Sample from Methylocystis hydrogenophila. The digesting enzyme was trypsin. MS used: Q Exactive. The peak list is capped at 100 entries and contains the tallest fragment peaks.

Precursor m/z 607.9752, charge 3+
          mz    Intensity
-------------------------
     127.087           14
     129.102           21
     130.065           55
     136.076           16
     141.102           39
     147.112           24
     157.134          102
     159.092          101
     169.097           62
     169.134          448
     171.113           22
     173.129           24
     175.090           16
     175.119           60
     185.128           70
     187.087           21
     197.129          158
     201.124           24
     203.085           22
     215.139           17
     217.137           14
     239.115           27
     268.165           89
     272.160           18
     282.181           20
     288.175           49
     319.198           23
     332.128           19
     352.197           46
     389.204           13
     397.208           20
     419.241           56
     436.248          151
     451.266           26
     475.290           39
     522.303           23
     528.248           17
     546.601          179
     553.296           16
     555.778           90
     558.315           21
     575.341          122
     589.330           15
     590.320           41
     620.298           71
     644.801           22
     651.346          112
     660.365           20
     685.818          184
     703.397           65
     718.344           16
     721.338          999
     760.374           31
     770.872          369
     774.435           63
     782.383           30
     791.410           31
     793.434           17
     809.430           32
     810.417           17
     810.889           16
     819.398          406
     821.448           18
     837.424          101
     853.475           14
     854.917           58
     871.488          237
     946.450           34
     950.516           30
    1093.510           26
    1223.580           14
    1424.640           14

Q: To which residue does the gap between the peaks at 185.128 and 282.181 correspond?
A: The interval measures 97.053 and matches proline (P), residue mass 97.053.

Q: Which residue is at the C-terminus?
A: Arginine, i.e. R.

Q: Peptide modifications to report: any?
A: Nope.

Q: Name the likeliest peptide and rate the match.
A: IAPVAMEFWSDRPFR 0.99

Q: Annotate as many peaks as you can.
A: 141.102: internal AP-CO; 157.134: a2; 159.092: imm(W); 169.097: internal AP; 169.134: internal PV-CO; 171.113: internal VA; 175.090: internal AM-CO; 175.119: y1; 185.128: b2; 197.129: internal PV; 203.085: internal AM; 268.165: internal APV; 282.181: b3; 288.175: y4 2+; 332.128: internal AME; 389.204: y6 2+; 419.241: y3; 528.248: internal PVAME; 546.601: y13 3+; 555.778: y8 2+; 558.315: y4-NH3; 575.341: y4; 620.298: y9 2+; 685.818: y10 2+; 721.338: y11 2+; 760.374: y6-NH3; 770.872: y12 2+; 810.889: y13-NH3 2+; 819.398: y13 2+; 854.917: y14 2+; 946.450: y7-NH3; 1424.640: y11-NH3
Further peaks fit a co-eluting peptide: THLVAEWLPALDGVTAK (3+, m/z 607.67): 147.112: y1; 239.115: b2; 319.198: y3; 352.197: b3; 451.266: b4; 475.290: y5; 522.303: b5; 651.346: b6; 703.397: y7; 774.435: y8; 837.424: b7; 871.488: y9